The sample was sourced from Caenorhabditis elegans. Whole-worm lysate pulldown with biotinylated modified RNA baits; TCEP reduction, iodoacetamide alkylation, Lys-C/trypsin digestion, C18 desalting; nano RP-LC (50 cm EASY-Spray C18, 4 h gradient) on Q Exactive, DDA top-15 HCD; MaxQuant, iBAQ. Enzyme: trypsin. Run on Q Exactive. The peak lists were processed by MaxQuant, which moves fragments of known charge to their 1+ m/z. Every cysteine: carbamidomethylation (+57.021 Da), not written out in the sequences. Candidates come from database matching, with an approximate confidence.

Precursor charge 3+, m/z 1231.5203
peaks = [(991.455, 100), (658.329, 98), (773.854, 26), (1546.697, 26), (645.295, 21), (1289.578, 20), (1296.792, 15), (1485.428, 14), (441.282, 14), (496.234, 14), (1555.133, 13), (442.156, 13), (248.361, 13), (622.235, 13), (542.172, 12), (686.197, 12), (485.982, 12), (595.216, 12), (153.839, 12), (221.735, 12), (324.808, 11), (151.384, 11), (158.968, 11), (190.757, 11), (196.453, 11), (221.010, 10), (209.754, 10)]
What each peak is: 658.329 = y6, 991.455 = y9 +P(ox)GY, 496.234 = y9^2, 1289.578 = y12 +P(ox)GQ, 645.295 = y12^2, 1546.697 = y15 +P(ox)GS, 773.854 = y15^2
Call: QGNDGIP(ox)GQP(ox)GLEGECGEDGFP(ox)GSP(ox)GQP(ox)GYP(ox)GQQGR (30%)
Precursor neutral mass: 3691.539 Da